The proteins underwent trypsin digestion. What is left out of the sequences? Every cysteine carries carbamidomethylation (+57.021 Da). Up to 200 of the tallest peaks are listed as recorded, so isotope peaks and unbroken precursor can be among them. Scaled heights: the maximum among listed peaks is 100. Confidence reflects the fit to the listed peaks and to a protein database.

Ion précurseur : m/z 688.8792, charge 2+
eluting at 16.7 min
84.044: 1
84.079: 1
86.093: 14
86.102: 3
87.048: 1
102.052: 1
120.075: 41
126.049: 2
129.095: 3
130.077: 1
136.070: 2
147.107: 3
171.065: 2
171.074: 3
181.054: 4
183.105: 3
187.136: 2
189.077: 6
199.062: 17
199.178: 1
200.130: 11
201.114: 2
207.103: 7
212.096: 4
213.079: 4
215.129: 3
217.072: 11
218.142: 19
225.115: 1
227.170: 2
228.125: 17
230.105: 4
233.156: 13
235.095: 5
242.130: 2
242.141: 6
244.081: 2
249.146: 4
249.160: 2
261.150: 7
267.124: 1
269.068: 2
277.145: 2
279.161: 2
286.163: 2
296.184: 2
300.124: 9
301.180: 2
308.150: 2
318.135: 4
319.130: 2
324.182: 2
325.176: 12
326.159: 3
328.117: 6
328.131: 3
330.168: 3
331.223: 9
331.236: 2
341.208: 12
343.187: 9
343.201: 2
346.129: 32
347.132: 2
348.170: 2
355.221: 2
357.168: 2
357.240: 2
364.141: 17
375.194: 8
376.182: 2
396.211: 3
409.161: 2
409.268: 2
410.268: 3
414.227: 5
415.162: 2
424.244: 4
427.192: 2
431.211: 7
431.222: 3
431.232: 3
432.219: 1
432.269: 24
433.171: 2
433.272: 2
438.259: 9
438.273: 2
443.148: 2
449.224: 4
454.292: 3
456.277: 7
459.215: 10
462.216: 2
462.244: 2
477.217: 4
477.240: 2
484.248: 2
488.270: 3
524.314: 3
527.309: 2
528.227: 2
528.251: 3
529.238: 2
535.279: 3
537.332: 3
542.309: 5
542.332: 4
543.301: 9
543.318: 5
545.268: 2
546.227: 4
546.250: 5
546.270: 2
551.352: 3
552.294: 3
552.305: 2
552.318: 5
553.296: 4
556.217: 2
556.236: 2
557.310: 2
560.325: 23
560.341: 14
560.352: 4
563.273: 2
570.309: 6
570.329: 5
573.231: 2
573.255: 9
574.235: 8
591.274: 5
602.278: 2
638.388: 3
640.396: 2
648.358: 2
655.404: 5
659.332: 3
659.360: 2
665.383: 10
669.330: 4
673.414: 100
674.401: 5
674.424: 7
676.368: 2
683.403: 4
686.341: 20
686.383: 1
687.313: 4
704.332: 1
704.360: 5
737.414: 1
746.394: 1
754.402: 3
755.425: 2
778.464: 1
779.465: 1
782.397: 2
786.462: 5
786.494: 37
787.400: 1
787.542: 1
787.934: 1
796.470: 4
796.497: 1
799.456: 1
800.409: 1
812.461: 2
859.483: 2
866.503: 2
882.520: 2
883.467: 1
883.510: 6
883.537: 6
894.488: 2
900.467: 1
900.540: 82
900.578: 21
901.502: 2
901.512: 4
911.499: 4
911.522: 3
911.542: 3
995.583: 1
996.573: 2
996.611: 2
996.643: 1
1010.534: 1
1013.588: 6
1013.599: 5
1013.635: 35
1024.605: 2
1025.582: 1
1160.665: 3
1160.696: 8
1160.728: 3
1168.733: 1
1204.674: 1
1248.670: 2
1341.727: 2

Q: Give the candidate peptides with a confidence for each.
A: ESFLNIIQTIAK - almost certain, 99%

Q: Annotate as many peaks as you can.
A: Imm-E-H2O (84.04), Imm-K-NH3 (84.08), Imm-L/I (86.09), a1 (102.05), y3 (331.24), internal IIQT (456.28), b4-H2O (459.22), b4 (477.24), y5-H2O (542.33), y5-NH3 (543.32), y5 (560.34), b5-H2O (573.26), b5 (591.27), y6-H2O (655.40), y6 (673.41), b6-H2O (686.34), b6 (704.36), y7 (786.49), b7-NH3 (800.41), y8-H2O (882.52), y8-NH3 (883.54), y8 (900.54), y9-NH3 (996.61), y9 (1013.64), y10 (1160.70)

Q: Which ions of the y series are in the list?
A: y3, y5, y6, y7, y8, y9 and y10.

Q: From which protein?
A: Agmatine deiminase (B0X56_08900, A0ABD6QUU2, Helicobacter pylori), residues 34 to 45; it is shared, with other genes numbering 25.

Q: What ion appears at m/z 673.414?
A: m/z 673.414 is assigned as y6, that is, the last 6 residues (IQTIAK), charge 1+.

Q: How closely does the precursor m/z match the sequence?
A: The calculated m/z comes out at 688.8928, for an error of -19.8 ppm.